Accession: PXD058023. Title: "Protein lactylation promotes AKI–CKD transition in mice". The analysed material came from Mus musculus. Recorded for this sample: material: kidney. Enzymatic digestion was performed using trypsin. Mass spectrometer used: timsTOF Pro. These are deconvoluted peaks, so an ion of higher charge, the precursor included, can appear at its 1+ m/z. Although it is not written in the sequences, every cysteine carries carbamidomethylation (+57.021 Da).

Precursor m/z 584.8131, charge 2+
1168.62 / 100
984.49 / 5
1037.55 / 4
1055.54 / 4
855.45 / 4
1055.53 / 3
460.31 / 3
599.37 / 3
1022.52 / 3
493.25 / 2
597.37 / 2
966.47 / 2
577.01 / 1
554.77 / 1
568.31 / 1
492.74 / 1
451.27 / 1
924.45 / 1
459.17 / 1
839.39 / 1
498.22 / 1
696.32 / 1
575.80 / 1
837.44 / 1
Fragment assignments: 460.31 y3+ +K(+86.04)VK; 597.37 y4+ +H; 855.45 y6+ +EE; 984.49 y7+ +E; 492.74 y7++; 1055.53 y8+ +A; 1022.52 b8+; 837.44 y6-H2O+; 966.47 y7-H2O+; 1037.55 y8-H2O+; 575.80 precursor-H2O++; 1168.62 precursor+
Possible identities: {"LAEEEHK(+86.04)VK": 0.90}
PTMs: hydroxyisobutyrylation on K7 | Precursor mass error: -1.6 ppm | Explained intensity: 87% | From protein: Peptidyl-prolyl cis-trans isomerase FKBP4 (Fkbp4, P30416) | Residues: 418-426 | Protein's organism: Mus musculus | Stretches of unproven order: K7-V8